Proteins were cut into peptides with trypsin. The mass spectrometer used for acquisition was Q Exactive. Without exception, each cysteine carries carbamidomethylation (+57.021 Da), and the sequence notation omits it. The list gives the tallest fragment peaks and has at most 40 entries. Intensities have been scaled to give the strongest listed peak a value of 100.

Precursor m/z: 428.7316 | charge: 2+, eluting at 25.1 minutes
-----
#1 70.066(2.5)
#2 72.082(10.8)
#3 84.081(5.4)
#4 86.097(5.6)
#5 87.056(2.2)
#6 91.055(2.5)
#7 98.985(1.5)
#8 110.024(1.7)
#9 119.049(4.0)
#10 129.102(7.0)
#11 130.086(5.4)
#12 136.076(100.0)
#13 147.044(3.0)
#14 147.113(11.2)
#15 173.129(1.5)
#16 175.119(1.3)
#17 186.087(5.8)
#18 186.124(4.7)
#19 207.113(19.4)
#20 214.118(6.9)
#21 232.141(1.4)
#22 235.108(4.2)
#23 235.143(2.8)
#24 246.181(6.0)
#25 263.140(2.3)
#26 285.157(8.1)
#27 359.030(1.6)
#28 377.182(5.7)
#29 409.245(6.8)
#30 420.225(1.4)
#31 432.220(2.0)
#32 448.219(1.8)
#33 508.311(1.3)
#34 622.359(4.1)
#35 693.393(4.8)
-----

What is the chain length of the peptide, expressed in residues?
7 residues in total.

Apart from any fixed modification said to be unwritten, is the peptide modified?
No, nothing to report.

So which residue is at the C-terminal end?
Residue: lysine (K).

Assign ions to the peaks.
imm V 72.08; imm K-NH3 84.08; imm N 87.06; y1-H2O+ 129.10; y1-NH3+ 130.09; imm Y 136.08; y1+ 147.11; internal AN 186.09; internal NV-CO 186.12; a2+ 207.11; internal NV 214.12; b2+ 235.11; internal VY-CO 235.14; y2+ 246.18; internal VY 263.14; internal ANV 285.16; internal NVY 377.18; y3+ 409.25; a4+ 420.23; b4+ 448.22; y4+ 508.31; y5+ 622.36; y6+ 693.39

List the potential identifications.
YANVYVK, probability 99%

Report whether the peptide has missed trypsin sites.
There are none.

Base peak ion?
m/z 136.076 is assigned as imm Y, that is, the immonium ion of tyrosine.